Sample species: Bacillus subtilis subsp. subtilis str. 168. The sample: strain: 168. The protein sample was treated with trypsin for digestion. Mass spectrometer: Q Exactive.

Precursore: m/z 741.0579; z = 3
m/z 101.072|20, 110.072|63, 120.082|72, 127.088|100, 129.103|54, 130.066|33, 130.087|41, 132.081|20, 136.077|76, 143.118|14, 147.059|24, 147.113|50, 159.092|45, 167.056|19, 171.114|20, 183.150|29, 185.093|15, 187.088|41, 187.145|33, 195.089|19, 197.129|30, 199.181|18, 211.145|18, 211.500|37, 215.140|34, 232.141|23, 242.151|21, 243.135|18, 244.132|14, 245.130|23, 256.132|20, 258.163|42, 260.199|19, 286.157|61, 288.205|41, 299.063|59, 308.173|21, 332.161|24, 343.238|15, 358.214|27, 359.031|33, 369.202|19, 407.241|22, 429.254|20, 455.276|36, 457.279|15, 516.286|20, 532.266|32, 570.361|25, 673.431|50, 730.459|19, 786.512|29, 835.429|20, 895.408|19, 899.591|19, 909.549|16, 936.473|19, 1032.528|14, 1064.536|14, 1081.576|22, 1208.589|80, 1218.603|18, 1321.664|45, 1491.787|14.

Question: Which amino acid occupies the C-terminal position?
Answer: Arginine (R).

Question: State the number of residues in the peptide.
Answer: The peptide has 21 residues.

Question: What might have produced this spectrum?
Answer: VWSPFLAVLGSGATGFVYHGR
Confidence: 99%

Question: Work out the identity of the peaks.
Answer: 232.141 -> y2 +GR; 369.202 -> y3 +H; 532.266 -> y4 +Y; 835.429 -> y7 +GFV; 936.473 -> y8 +T; 1064.536 -> y10 +GA; 1208.589 -> y12 +GS; 1321.664 -> y13 +L; 1491.787 -> y15 +AV; 286.157 -> b2 +VW; 258.163 -> a2; 332.161 -> internal SPF; 358.214 -> internal PFL; 429.254 -> internal PFLA; 110.072 -> Imm-H; 120.082 -> Imm-F; 136.077 -> Imm-Y; 159.092 -> Imm-W

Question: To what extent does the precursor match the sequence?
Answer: Referenced to the computed m/z of 741.0566, the error is +1.7 ppm.

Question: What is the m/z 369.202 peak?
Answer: The ion y3 accounts for m/z 369.202: the last 3 residues (HGR), charge 1+.

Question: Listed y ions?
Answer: y2, y3, y4, y7, y8, y10, y12, y13 and y15.